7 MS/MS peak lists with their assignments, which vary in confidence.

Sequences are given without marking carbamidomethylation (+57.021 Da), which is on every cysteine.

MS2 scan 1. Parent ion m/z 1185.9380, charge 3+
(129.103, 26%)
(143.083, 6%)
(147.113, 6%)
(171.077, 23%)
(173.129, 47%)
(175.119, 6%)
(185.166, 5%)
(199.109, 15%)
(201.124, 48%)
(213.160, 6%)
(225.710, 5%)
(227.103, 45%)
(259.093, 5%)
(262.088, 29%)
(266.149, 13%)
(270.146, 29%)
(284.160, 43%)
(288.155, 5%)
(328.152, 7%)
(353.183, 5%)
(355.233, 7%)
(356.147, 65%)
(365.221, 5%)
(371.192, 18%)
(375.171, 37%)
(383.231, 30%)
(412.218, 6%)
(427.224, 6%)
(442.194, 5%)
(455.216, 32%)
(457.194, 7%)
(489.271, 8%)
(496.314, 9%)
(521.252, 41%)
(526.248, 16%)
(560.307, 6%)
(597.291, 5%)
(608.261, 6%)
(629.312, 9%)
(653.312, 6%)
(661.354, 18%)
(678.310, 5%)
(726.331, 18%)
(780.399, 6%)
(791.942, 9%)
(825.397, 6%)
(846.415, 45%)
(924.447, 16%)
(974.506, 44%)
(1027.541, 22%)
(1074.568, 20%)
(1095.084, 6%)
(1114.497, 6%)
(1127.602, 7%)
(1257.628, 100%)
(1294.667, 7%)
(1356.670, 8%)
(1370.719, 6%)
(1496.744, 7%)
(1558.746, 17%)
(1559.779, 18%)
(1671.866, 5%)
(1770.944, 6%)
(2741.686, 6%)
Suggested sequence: SLSTPEEVAAESTAQPSVVISTIPADKPIDQSMR isolated at M+1
Confidence: probable
Could also be: SLSTPEEVAAESTAQ[Deamidated]PSVVISTIPADKPIDQSMR - outside chance
Explained peaks, assuming the first: 175.12: y1; 521.25: y4; 846.42: y7; 974.51: y8; 1257.63: y11; 629.31: y11++; 1370.72: y12; 1671.87: y15; 1770.94: y16; 1027.54: y19++; 201.12: b2; 288.16: b3; 270.15: b3-H2O; 371.19: b4-H2O; 597.29: b6-H2O; 726.33: b7-H2O; 825.40: b8-H2O; 173.13: a2; 143.08: internal AA; 185.17: internal VI-CO; 199.11: internal TP; 213.16: internal VI; 227.10: internal PE; 259.09: internal EE; 266.15: internal PSV-H2O; 284.16: internal PSV; 328.15: internal TPE; 356.15: internal PEE; 383.23: internal PSVV; 412.22: internal QPSV; 455.22: internal PEEV; 457.19: internal TPEE; 496.31: internal PSVVI; 526.25: internal PEEVA

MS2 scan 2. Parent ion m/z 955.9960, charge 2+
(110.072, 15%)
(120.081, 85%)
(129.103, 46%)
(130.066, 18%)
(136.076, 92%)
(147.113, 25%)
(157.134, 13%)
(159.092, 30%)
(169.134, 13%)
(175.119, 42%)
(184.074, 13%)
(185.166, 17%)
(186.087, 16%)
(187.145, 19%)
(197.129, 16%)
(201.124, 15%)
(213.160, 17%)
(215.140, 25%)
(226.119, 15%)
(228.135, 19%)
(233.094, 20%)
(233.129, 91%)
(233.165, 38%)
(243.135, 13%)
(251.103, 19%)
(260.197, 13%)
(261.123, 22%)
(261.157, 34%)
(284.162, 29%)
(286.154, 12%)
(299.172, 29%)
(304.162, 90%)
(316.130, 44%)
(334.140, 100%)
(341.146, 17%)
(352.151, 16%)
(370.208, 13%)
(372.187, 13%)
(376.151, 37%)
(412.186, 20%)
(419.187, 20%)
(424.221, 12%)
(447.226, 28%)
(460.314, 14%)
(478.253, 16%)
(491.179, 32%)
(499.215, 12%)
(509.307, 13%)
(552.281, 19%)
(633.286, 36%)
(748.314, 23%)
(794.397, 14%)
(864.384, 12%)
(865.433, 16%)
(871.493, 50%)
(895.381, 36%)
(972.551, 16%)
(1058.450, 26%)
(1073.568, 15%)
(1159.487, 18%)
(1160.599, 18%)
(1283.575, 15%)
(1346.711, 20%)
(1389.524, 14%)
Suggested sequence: YSTLVWSTTPENASILK isolated at M+1
Confidence: secure
Could also be: none
Explained peaks: 147.11: y1; 260.20: y2; 460.31: y4; 871.49: y8; 972.55: y9; 1346.71: y12; 251.10: b2; 352.15: b3; 129.10: y1-H2O; 478.25: y9-NH3++; 233.09: b2-H2O; 334.14: b3-H2O; 447.23: b4-H2O; 341.15: internal PEN; 412.19: internal PENA; 499.22: internal PENAS; 136.08: Imm-Y; 159.09: Imm-W

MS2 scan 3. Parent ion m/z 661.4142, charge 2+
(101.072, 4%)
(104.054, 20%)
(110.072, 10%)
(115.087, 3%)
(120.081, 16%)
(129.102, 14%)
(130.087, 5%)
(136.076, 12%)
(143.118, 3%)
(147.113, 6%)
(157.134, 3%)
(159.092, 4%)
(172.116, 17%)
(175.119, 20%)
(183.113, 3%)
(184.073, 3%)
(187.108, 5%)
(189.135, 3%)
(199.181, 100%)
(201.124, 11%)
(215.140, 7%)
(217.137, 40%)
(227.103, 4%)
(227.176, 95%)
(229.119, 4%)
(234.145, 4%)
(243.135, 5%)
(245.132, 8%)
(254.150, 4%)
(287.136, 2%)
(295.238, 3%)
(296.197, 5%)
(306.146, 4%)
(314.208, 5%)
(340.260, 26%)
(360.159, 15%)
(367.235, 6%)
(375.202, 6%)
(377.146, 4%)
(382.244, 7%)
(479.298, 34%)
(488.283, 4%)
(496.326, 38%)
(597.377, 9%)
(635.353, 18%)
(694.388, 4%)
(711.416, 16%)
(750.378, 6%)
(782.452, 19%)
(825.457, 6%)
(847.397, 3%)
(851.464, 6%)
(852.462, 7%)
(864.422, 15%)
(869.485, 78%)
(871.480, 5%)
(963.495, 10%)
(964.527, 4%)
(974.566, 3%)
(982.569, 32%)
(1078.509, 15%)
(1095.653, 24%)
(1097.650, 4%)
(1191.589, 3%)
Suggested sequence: LILISANTPPLR[Methyl]
Confidence: favoured
Could also be: none
Explained peaks: 189.14: y1; 496.33: y4; 597.38: y5; 711.42: y6; 782.45: y7; 869.49: y8; 982.57: y9; 1095.65: y10; 227.18: b2; 340.26: b3; 382.24: y3-NH3; 479.30: y4-NH3; 694.39: y6-NH3; 852.46: y8-NH3; 199.18: a2; 183.11: internal IS-H2O; 201.12: internal IS; 287.14: internal ANT; 296.20: internal LIS-H2O; 314.21: internal LIS

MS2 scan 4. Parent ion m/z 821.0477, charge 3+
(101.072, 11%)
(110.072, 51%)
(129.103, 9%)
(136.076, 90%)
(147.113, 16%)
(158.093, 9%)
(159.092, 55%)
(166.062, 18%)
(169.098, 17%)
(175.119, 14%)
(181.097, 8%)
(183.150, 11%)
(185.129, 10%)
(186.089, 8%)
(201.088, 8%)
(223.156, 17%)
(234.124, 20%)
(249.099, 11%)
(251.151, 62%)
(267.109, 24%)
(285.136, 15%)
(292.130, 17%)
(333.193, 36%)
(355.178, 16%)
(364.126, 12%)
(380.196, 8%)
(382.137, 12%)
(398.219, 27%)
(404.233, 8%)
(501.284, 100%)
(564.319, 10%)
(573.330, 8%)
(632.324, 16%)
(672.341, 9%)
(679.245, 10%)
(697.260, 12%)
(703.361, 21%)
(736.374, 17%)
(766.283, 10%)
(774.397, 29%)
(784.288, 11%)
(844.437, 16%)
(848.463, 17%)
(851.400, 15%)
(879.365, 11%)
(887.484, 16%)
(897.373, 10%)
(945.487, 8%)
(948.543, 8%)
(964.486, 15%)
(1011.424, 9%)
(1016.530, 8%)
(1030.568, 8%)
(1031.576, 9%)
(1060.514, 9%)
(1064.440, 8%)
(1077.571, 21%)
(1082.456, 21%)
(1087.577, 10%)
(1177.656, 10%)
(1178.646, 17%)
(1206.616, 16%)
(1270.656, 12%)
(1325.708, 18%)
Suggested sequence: EHDWESINAYQAELAAMPAWK isolated at M+1
Confidence: probable
Could also be: none
Explained peaks: 147.11: y1; 333.19: y2; 404.23: y3; 501.28: y4; 632.32: y5; 703.36: y6; 774.40: y7; 887.48: y8; 1016.53: y9; 267.11: b2; 382.14: b3; 697.26: b5; 784.29: b6; 897.37: b7; 1011.42: b8; 1082.46: b9; 129.10: y1-H2O; 249.10: b2-H2O; 364.13: b3-H2O; 679.25: b5-H2O; 766.28: b6-H2O; 879.37: b7-H2O; 1064.44: b9-H2O; 158.09: internal NA-CO; 169.10: internal PA; 185.13: internal LA; 186.09: internal NA; 201.09: internal AE; 292.13: internal YQ; 355.18: internal PAW; 101.07: Imm-Q; 110.07: Imm-H; 136.08: Imm-Y; 159.09: Imm-W

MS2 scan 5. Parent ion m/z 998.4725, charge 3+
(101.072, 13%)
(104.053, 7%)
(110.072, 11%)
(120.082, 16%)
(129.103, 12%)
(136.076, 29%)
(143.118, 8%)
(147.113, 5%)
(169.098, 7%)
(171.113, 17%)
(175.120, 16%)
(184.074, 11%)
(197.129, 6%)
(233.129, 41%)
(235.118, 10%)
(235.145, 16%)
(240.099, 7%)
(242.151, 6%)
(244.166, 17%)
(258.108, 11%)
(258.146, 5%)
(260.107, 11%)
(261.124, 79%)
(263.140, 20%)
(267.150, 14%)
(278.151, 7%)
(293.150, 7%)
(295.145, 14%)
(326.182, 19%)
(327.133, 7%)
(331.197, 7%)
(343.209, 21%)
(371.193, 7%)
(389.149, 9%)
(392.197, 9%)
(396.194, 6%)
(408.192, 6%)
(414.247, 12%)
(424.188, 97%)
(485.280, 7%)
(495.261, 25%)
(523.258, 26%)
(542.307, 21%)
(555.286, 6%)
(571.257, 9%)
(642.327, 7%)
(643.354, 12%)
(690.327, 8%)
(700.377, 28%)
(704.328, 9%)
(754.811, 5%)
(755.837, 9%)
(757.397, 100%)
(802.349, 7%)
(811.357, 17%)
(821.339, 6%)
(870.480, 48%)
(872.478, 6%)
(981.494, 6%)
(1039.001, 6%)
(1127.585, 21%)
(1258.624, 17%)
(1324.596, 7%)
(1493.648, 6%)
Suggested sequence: IGSSGGGDAVDREYEQLMQELGGTGAAPAR isolated at M+1
Confidence: secure
Could also be: none
Explained peaks: 175.12: y1; 343.21: y3; 414.25: y4; 485.28: y5; 542.31: y6; 643.35: y7; 700.38: y8; 757.40: y9; 870.48: y10; 1127.59: y12; 1258.62: y13; 1039.00: y19++; 171.11: b2; 258.15: b3; 1493.65: b15; 811.36: b16++; 326.18: y3-NH3; 263.14: y6-NH3++; 555.29: y12-H2O++; 802.35: b16-H2O++; 143.12: a2; 169.10: internal AP; 240.10: internal EQ-H2O; 242.15: internal QL; 258.11: internal EQ; 260.11: internal MQ; 371.19: internal EQL; 389.15: internal MQE; 101.07: Imm-Q; 104.05: Imm-M; 136.08: Imm-Y

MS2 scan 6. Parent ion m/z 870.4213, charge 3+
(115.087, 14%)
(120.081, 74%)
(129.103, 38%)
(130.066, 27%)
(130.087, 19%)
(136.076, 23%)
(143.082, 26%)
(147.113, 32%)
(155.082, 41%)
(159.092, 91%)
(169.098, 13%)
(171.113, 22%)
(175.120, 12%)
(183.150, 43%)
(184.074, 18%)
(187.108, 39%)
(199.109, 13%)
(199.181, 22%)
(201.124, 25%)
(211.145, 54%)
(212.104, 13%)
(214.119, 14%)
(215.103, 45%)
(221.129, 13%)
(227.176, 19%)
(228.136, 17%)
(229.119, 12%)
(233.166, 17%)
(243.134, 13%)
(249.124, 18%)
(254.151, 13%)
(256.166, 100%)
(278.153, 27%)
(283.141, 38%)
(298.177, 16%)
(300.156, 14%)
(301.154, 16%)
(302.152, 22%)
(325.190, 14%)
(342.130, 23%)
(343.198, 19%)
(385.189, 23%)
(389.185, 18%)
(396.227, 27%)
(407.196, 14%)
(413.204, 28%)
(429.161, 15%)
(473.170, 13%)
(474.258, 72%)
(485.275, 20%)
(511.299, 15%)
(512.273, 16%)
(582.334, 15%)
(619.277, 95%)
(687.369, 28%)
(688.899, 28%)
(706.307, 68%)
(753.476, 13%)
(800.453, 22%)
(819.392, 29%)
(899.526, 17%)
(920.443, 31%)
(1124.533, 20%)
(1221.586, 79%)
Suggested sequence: AAIISAAGDSTWAATPGFTLSPDEMK isolated at M+1
Confidence: probable
Could also be: none
Explained peaks: 147.11: y1; 278.15: y2; 407.20: y3; 619.28: y5; 706.31: y6; 819.39: y7; 920.44: y8; 1124.53: y10; 1221.59: y11; 143.08: b2; 256.17: b3; 129.10: y1-H2O; 130.09: y1-NH3; 389.19: y3-H2O; 115.09: a2; 155.08: internal PG; 171.11: internal TP-CO; 199.11: internal TP; 199.18: internal II-CO; 201.12: internal IS; 221.13: internal FT-CO; 227.18: internal II; 249.12: internal FT; 298.18: internal LSP; 302.15: internal PGF; 342.13: internal PDE; 343.20: internal ISAA; 413.20: internal LSPD; 429.16: internal SPDE; 473.17: internal PDEM; 120.08: Imm-F; 159.09: Imm-W

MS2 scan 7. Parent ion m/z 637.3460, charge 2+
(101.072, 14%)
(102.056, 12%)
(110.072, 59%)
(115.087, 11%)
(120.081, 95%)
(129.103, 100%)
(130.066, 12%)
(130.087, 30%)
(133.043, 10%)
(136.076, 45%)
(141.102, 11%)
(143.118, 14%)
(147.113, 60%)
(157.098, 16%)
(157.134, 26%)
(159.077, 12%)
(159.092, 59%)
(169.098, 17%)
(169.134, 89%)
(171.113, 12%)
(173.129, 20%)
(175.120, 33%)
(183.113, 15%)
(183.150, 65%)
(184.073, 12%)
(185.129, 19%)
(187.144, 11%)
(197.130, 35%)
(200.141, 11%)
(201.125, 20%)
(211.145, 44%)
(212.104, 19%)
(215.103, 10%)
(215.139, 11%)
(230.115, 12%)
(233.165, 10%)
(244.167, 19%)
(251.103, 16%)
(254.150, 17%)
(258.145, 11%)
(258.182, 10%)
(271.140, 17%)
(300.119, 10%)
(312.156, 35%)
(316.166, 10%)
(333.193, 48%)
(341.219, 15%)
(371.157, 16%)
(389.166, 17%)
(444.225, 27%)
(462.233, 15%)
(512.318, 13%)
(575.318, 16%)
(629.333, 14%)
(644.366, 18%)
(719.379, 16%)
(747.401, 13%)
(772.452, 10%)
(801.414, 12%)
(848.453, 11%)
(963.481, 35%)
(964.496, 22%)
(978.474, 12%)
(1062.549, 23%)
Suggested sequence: LPVDTTAIEWK isolated at M+1
Confidence: secure
Could also be: none
Explained peaks: 147.11: y1; 333.19: y2; 462.23: y3; 575.32: y4; 747.40: y6; 848.45: y7; 963.48: y8; 1062.55: y9; 211.15: b2; 129.10: y1-H2O; 130.09: y1-NH3; 316.17: y2-NH3; 444.23: y3-H2O; 629.33: y5-NH3; 183.15: a2; 312.16: internal PVD; 389.17: internal DTTA; 102.06: Imm-E; 159.09: Imm-W

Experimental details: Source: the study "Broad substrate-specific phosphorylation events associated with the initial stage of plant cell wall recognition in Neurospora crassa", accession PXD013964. Sampled organism(s): Neurospora crassa. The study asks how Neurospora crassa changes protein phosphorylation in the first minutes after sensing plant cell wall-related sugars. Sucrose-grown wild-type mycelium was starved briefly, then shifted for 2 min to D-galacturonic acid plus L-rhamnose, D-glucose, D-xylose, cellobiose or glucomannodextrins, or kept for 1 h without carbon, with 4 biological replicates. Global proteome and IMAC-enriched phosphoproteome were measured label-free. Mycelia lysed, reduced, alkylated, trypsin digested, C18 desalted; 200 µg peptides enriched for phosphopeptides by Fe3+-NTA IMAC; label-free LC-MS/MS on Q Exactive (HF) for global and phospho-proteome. Recorded for this sample: strain: FGSC 2489; genotype: wild type; medium: Vogel's salts, pre-grown on 2% sucrose; treatment: cellobiose; dose: 0.5%; time: 2 minute. enzyme=trypsin.